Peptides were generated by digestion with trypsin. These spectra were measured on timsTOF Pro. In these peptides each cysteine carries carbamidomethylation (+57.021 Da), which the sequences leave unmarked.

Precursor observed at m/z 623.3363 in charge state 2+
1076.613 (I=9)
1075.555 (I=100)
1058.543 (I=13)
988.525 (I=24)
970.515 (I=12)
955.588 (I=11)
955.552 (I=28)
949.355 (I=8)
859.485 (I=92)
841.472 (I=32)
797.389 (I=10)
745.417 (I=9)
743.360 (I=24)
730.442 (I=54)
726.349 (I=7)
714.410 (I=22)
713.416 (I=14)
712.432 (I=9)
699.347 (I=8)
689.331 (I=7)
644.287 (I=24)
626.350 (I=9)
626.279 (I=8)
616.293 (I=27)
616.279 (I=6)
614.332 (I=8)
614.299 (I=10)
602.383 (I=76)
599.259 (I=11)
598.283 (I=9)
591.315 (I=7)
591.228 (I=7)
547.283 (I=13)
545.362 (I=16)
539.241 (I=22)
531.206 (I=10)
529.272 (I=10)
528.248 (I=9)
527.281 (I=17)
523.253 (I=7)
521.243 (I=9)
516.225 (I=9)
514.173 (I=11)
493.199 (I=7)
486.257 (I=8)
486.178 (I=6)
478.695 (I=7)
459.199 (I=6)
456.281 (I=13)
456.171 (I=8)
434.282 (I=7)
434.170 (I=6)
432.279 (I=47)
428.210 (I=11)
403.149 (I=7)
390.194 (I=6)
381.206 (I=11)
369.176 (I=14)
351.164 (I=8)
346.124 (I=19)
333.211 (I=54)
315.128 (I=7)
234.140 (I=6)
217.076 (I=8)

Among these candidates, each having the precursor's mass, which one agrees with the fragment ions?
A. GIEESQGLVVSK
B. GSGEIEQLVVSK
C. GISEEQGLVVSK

C

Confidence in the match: secure, 99%
Marked peaks: y10 = 1075.555; y8 = 859.485; y6 = 602.383; y7 = 730.442; y3 = 333.211; y4 = 432.279; y8-H2O = 841.472; a6 = 616.293; b6 = 644.287; y9 = 988.525; SEE internal = 346.124; y5 = 545.362; b4-H2O = 369.176; y7-NH3 = 713.416; y9-H2O = 970.515; EQGL internal = 428.210; y10-H2O^2 = 529.272; b5 = 516.225; y7-H2O = 712.432; b6-H2O = 626.279; parent-H2O^2 = 614.332; y9-NH3^2 = 486.257; EQG internal = 315.128; y2 = 234.140